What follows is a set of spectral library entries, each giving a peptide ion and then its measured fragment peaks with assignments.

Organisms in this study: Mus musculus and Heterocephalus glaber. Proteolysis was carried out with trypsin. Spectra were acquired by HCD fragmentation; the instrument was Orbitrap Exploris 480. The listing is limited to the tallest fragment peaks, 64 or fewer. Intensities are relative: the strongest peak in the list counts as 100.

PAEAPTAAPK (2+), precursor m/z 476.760
- 129.103 / 25.7 <y1-H2O>
- 138.557 / 11.4
- 141.103 / 88.1 <a2>
- 147.113 / 15.7 <y1>
- 161.050 / 11.6
- 169.097 / 80.1 <b2>
- 226.155 / 26.0 <y2-H2O>
- 227.935 / 86.3
- 227.966 / 25.9
- 244.165 / 99.3 <y2>
- 270.145 / 20.0 <a3>
- 298.140 / 57.6 <b3>
- 310.838 / 11.6
- 315.204 / 25.1 <y3>
- 318.980 / 12.1
- 341.182 / 46.6 <a4>
- 369.178 / 35.3 <b4>
- 406.524 / 11.1
- 412.218 / 31.7
- 452.212 / 22.2
- 541.263 / 28.3
- 584.342 / 70.8 <y6>
- 585.337 / 12.2
- 612.300 / 20.2
- 638.315 / 14.3 <b7>
- 655.380 / 43.2 <y7>
- 664.337 / 12.3
- 784.421 / 80.3 <y8>
- 855.460 / 100.0 <y9>
- 857.911 / 12.2
How sure: 0.99

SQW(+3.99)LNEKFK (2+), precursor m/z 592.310
- 110.072 / 23.9
- 120.082 / 10.1 <Imm-F>
- 129.103 / 39.7 <y1-H2O>
- 130.087 / 16.6 <y1-NH3>
- 147.113 / 25.5 <y1>
- 159.113 / 33.3
- 163.087 / 9.6
- 171.078 / 12.8
- 174.055 / 17.1
- 175.120 / 19.4
- 181.061 / 28.9
- 187.108 / 22.5
- 212.103 / 9.3
- 216.098 / 100.0 <b2>
- 225.099 / 9.7
- 227.950 / 59.1
- 232.141 / 14.6
- 233.126 / 9.0
- 235.076 / 10.2
- 240.135 / 13.5
- 256.129 / 8.7
- 276.167 / 20.8 <y4^2+>
- 294.182 / 19.5 <y2>
- 372.185 / 7.8
- 385.176 / 7.9
- 389.147 / 12.8 <b3-NH3>
- 404.269 / 8.2 <y3-H2O>
- 406.173 / 14.7 <b3>
- 422.278 / 26.0 <y3>
- 428.267 / 7.3
- 433.216 / 27.4
- 466.198 / 9.6
- 476.251 / 10.9 <y7-NH3^2+>
- 477.741 / 17.3
- 486.751 / 12.5
- 503.230 / 10.7
- 519.258 / 14.6 <b4>
- 520.246 / 37.9
- 521.257 / 14.0
- 523.263 / 12.4
- 539.788 / 11.3 <y8-H2O^2+>
- 540.282 / 30.7 <y8-NH3^2+>
- 551.319 / 16.6 <y4>
- 552.312 / 12.3
- 615.285 / 10.2 <b5-H2O>
- 619.243 / 11.1
- 624.303 / 19.8
- 632.349 / 12.0
- 633.338 / 16.1
- 648.338 / 9.7 <y5-NH3>
- 665.077 / 9.2
- 665.361 / 48.1 <y5>
- 675.344 / 8.4
- 703.285 / 9.1
- 712.309 / 8.5
- 717.347 / 15.3
- 734.380 / 30.8
- 778.445 / 71.1 <y6>
- 835.431 / 42.8
- 951.493 / 34.8 <y7-NH3>
- 968.524 / 87.3 <y7>
- 972.500 / 9.1
- 982.543 / 16.3
- 1059.520 / 8.6
How sure: 0.90

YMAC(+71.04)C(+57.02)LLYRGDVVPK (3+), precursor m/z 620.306
- 119.050 / 2.1
- 120.081 / 2.6
- 129.102 / 12.7 <y1-H2O>
- 130.086 / 2.6 <y1-NH3>
- 136.076 / 56.4 <Imm-Y>
- 147.059 / 2.6
- 147.113 / 11.8 <y1>
- 174.091 / 4.5
- 175.090 / 3.2
- 209.127 / 2.4
- 219.113 / 66.3
- 219.141 / 2.1
- 226.156 / 14.3 <y2-H2O>
- 227.928 / 7.7
- 227.960 / 6.2
- 244.166 / 100.0 <y2>
- 247.108 / 2.2
- 267.080 / 2.3
- 267.117 / 58.3 <a2>
- 295.112 / 12.8 <b2>
- 343.234 / 3.9 <y3>
- 366.148 / 3.7 <b3>
- 442.300 / 4.5 <y4>
- 467.265 / 2.3 <y8^2+>
- 492.224 / 2.0 <int(YRGD)>
- 526.739 / 4.0
- 562.260 / 4.6
- 580.351 / 3.3 <y10^2+>
- 598.293 / 1.9
- 605.306 / 2.3
- 611.793 / 1.9
- 660.359 / 4.1 <y11^2+>
- 709.305 / 1.8 <b11^2+>
- 718.382 / 2.6
- 747.383 / 6.4 <y12^2+>
- 748.376 / 2.1
- 782.905 / 18.8 <y13^2+>
- 803.431 / 2.0
- 817.435 / 2.0
- 848.427 / 4.6 <y14^2+>
- 878.426 / 2.9
- 892.440 / 2.9
- 916.495 / 3.5 <y8-NH3>
- 916.964 / 1.9
- 933.516 / 3.9 <y8>
- 1046.599 / 4.2 <y9>
- 1052.470 / 5.7
- 1076.551 / 3.4
- 1090.556 / 2.3
- 1123.506 / 18.0
- 1151.526 / 4.0
- 1152.545 / 3.0
- 1159.687 / 1.9 <y10>
- 1222.583 / 16.4
- 1250.611 / 9.9
- 1254.554 / 4.1
- 1277.643 / 1.8
- 1293.645 / 18.5
- 1321.639 / 38.3
- 1353.610 / 4.0
- 1417.606 / 2.5 <b11>
- 1424.693 / 3.1
- 1425.664 / 2.0
- 1452.694 / 9.7
How sure: 0.90